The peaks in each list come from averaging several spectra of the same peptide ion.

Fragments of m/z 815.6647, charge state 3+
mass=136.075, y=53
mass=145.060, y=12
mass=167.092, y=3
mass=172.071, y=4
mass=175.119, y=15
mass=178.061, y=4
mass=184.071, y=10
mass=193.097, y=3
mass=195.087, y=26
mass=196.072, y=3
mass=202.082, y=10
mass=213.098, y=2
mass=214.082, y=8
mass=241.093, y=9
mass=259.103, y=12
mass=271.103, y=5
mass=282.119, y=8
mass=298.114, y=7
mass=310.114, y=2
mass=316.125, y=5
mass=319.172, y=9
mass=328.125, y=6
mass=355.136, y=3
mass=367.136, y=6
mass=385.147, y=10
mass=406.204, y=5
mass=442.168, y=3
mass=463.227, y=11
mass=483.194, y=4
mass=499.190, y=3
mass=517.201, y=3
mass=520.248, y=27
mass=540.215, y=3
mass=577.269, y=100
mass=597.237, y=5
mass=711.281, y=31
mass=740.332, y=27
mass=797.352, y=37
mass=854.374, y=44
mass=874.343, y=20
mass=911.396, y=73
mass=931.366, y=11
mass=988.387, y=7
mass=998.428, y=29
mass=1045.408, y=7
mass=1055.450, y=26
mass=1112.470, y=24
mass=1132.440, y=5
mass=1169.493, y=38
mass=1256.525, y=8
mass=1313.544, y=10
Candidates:
#1 GHSGGSGGNYGGGSGSGGGSGGGYGGGSGSR (confidence 0.99)
Elemental formula: C93H137N37O42
Calculated monoisotopic mass: 2443.9722 Da
Source protein: Keratin, type I cytoskeletal 9 (KRT9, P35527)
Taxon: Homo sapiens
Fragment ions: 175.119 y1, 319.172 y3, 406.204 y4, 463.227 y5, 520.248 y6, 577.269 y7, 740.332 y8, 797.352 y9, 854.374 y10, 911.396 y11, 998.428 y12, 1055.450 y13, 1112.470 y14, 1169.493 y15, 1256.525 y16, 1313.544 y17, 195.087 b2, 282.119 b3, 483.194 b6, 540.215 b7, 597.237 b8, 711.281 b9, 874.343 b10, 931.366 b11, 988.387 b12, 1045.408 b13, 1132.440 b14, 167.092 a2, 145.060 internal SG, 172.071 internal GN, 184.071 internal SGG-H2O, 202.082 internal SGG, 259.103 internal GGSG, 316.125 internal SGGN, 136.075 imm Y

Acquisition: Material from Homo sapiens was analysed. The fragments were produced by HCD.